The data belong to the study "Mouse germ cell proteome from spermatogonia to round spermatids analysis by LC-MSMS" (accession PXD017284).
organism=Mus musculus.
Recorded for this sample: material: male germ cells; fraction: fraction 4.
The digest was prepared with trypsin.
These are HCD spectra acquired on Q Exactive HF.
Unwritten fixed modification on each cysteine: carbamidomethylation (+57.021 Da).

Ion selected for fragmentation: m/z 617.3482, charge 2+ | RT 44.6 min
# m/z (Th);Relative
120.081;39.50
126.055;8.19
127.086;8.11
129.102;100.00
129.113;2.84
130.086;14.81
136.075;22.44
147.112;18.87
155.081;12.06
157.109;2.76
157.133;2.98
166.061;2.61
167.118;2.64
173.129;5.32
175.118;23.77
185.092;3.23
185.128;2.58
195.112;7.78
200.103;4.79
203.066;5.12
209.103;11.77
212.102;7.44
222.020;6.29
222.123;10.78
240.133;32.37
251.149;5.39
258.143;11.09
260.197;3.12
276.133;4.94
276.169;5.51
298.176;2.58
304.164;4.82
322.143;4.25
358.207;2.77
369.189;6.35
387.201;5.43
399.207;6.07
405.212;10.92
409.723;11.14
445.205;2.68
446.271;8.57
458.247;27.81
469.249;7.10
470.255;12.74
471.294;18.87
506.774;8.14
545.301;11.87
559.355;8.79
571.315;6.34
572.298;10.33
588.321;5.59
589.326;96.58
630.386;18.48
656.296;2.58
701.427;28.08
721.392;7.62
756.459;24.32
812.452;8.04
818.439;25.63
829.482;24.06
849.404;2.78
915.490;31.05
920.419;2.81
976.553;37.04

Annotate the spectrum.
m/z 120.081: imm F
m/z 129.113: imm R
m/z 157.109: y1-H2O
m/z 175.118: y1
m/z 240.133: b2-H2O
m/z 258.143: b2
m/z 358.207: y3-NH3
m/z 387.201: b3-H2O
m/z 405.212: b3
m/z 446.271: y4
m/z 559.355: y5
m/z 630.386: y6
m/z 701.427: y7
m/z 812.452: y8-NH3
m/z 829.482: y8
m/z 976.553: y9

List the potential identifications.
  EKFQAALALSR, firm

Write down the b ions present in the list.
b2 and b3.

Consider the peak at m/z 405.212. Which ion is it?
m/z 405.212 = b3; the first 3 residues (EKF), charge 1+.